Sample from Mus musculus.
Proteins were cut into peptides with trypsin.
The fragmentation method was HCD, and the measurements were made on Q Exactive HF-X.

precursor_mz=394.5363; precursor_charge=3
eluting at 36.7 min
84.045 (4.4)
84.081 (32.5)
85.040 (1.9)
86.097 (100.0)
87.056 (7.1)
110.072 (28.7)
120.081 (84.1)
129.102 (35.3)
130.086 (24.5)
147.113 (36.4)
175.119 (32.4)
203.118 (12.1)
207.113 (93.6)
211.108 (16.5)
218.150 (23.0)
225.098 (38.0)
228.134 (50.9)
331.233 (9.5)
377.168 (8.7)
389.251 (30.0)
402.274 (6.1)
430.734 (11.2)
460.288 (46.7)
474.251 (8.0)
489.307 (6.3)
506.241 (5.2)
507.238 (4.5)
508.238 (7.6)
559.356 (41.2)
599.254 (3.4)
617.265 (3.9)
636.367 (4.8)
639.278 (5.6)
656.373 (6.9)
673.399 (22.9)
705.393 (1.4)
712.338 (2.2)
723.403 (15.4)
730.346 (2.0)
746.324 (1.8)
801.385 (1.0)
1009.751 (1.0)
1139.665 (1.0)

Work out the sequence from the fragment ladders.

Neutral mass 1180.587 Da (precursor m/z 394.5363, 3+).

Take water plus a proton (19.018) as the start and read the y series from the C-terminus:
y1 147.113: +128.095 = K
y2 218.150: +71.037 = A
y3 331.233: +113.083 = L/I
y4 402.274: +71.041 = A
y5 489.307: +87.033 = S
y6 636.367: +147.060 = F
y7 723.403: +87.036 = S
From the final y ion to the full peptide (MH+): 458.19 = a gap, not read here

Combined: [458.19]SFSALAK. These steps give only the mass of each gap. I and L are not distinguished.

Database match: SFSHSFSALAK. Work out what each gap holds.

SFSH weighs 458.191, for the gap of 458.19.
Its calculated mass is 1180.588 Da, and the precursor gives 1180.587.

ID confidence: 0.99
Peaks accounted for: {"imm. K-NH3": 84.081, "imm. L/I": 86.097, "imm. H": 110.072, "imm. F": 120.081, "y1-H2O": 129.102, "y1-NH3": 130.086, "y1": 147.113, "a2": 207.113, "y2": 218.150, "int(SH)": 225.098, "y3": 331.233, "y4": 402.274, "y8++": 430.734, "y9++": 474.251, "y5": 489.307, "y6": 636.367, "y7-H2O": 705.393, "y7": 723.403}